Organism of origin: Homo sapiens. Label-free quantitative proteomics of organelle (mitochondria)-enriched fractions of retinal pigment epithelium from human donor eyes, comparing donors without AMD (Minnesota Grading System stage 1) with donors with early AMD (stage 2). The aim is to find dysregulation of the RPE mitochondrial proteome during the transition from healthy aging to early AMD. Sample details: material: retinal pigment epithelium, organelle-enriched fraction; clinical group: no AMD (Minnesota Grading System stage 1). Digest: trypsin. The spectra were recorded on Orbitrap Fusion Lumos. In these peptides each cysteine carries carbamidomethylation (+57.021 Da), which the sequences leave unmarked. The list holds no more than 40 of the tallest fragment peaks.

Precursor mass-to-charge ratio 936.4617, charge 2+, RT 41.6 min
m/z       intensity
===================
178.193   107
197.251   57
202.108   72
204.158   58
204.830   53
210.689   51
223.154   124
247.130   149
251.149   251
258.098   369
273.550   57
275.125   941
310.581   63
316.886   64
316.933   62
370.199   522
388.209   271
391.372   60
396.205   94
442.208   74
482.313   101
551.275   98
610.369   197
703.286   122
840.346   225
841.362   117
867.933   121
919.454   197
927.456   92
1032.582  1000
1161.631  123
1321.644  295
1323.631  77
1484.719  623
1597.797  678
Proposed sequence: HHLYCEPPVEQPLPR - 0.99
Modifications: only the fixed ones | Formula: C84H126N24O23S | Monoisotopic mass: 1870.9148 Da | Intensity explained: 77% | Backbone bonds with an ion: 8 of 14 | Measured neutral mass: 1870.909 Da | Order not fixed by the main ion series: P7-E10, P12-R15
Fragment annotation: 223.154 int. HL-CO, 247.130 a2, 251.149 int. HL, 275.125 b2, 370.199 b3-H2O, 388.209 b3, 482.313 y4, 551.275 b4, 610.369 y5, 840.346 b6, 867.933 y14(2+), 927.456 prec-H2O(2+), 1032.582 y9, 1161.631 y10, 1321.644 y11, 1484.719 y12, 1597.797 y13